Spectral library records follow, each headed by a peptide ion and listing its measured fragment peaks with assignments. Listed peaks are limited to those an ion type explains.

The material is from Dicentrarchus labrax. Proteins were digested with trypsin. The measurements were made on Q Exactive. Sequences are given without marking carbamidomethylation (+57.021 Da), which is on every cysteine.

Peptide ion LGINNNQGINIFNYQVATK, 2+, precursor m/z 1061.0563
```text
[147.113 32] <y1>
[228.134 42] <internal IN>
[248.160 30] <y2>
[285.157 23] <internal GIN>
[319.197 100] <y3>
[398.241 18] <b4>
[418.266 48] <y4>
[546.326 67] <y5>
[553.241 21] <internal FNYQ>
[609.300 24] <b6-NH3>
[709.385 24] <y6>
[737.354 42] <b7-NH3>
[794.379 30] <b8-NH3>
[823.430 61] <y7>
[953.469 23] <y8-NH3>
[970.498 94] <y8>
[1038.530 20] <b10>
[1083.581 23] <y9>
[1197.625 99] <y10>
[1367.731 86] <y12>
[1495.780 28] <y13>
```
Conf.: confident

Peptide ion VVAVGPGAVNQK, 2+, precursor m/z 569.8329
```text
[129.102 11] <y1-H2O>
[130.087 13] <y1-NH3>
[171.149 68] <a2>
[199.144 100] <b2>
[228.134 13] <internal AVG>
[270.181 61] <b3>
[357.201 26] <y7++>
[389.213 23] <y3>
[488.281 17] <y4>
[713.394 50] <y7>
[770.417 75] <y8>
[869.483 16] <y9>
[940.525 13] <y10>
```
Conf.: confident

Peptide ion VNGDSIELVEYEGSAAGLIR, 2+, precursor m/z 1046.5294
```text
[172.072 8] <internal NG>
[173.129 9] <internal SI-CO>
[175.119 17] <y1>
[199.180 8] <internal LI-CO>
[201.123 10] <internal SI>
[214.119 9] <b2>
[227.175 12] <internal LI>
[287.099 12] <internal NGD>
[369.140 7] <b4-NH3>
[374.131 11] <internal NGDS>
[458.308 12] <y4>
[529.346 10] <y5>
[600.382 7] <y6>
[687.413 8] <y7>
[744.436 45] <y8>
[811.383 7] <b8-NH3>
[828.412 11] <b8>
[873.479 31] <y9>
[1036.542 45] <y10>
[1147.576 7] <y11-H2O>
[1148.573 8] <y11-H2O isotope>
[1165.585 100] <y11>
[1264.655 59] <y12>
[1377.741 49] <y13>
[1506.780 47] <y14>
[1619.859 12] <y15>
```
Conf.: confident

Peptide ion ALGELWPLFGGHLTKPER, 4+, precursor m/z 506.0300
```text
[157.134 96] <a2>
[159.076 9] <internal GE-CO>
[159.092 100] <W immonium>
[175.119 40] <y1>
[183.149 42] <internal PL-CO>
[185.129 31] <b2>
[187.071 29] <internal GE>
[211.144 25] <internal PL>
[251.150 9] <internal HL>
[252.109 14] <internal GGH>
[272.176 12] <internal LW-CO>
[300.155 43] <internal LGE>
[300.171 11] <internal LW>
[371.192 12] <b4>
[384.187 11] <y3-NH3>
[399.177 13] <internal FGGH>
[401.214 46] <y3>
[440.754 12] <y7++>
[486.235 9] <internal GELW>
[497.775 20] <y9++>
[529.309 18] <y4>
[571.309 68] <y10++>
[609.314 13] <internal PLFGGH>
[627.851 32] <y11++>
[630.357 65] <y5>
[670.356 10] <b6>
[676.377 63] <y12++>
[676.879 64] <y12++ isotope>
[743.441 47] <y6>
[994.543 32] <y9>
[1141.609 26] <b11>
```
Conf.: confident